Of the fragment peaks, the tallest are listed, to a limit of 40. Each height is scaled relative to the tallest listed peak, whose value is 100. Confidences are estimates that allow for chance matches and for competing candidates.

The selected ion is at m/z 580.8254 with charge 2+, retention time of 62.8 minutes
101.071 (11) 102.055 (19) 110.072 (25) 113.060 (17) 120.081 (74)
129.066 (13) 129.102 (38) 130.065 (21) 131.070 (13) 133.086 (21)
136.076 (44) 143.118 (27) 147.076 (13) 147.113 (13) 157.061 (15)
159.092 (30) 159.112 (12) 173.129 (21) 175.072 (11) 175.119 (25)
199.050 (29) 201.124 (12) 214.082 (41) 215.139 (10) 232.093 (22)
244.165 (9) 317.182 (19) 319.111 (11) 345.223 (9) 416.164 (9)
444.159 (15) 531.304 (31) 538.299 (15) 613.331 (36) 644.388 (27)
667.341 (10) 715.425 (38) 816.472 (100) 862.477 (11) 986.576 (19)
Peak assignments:
y1+ +R: 175.119
y3+ +VA: 345.223
y4+ +W: 531.304
y5+ +I: 644.388
y6+ +A: 715.425
y7+ +T: 816.472
y9+ +GI: 986.576
b2+ +SS: 175.072
b3+ +G: 232.093
b2-H2O+: 157.061
b3-H2O+: 214.082
a2+: 147.076
int(IT): 215.139
imm. W: 159.092
Candidate peptides:
- SSGITAIWVAR 0.99
PTMs: none; Theoretical neutral mass: 1159.6350 Da; Error: +1.1 ppm; Explained intensity: 42%; Source protein: Coatomer subunit alpha (alphaCOP, O77285); Species: Drosophila melanogaster; Measured neutral mass: 1159.636 Da

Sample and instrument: Material from Drosophila melanogaster was analysed. Protease used: trypsin. MS/MS on Q Exactive, fragmentation by HCD.